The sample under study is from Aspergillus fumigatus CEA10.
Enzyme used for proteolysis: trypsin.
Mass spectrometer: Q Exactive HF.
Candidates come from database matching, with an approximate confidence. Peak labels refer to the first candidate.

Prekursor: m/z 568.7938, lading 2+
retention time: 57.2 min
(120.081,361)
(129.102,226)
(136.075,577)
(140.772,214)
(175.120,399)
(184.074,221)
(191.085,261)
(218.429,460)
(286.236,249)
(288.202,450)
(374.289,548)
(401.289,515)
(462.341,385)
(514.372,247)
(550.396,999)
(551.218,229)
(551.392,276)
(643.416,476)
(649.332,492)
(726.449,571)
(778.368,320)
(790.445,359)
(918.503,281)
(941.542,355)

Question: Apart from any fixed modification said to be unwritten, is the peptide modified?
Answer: Yes. What should be reported: oxidation on M4.

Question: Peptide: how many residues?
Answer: Residue count: 9.

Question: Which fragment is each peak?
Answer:
- y1, 175.120
- a2, 191.085
- y2, 288.202
- y3, 401.289
- y4, 514.372
- y5, 643.416
- y6-CH4SO, 726.449
- y6, 790.445
- y7, 918.503
- y8-CH4SO, 941.542

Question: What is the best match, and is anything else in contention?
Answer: MSQM(ox)ELILR
Match confidence: 99%
Next best: -

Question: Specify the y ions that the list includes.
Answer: y1, y2, y3, y4, y5, y6 and y7.

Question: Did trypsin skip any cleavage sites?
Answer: None.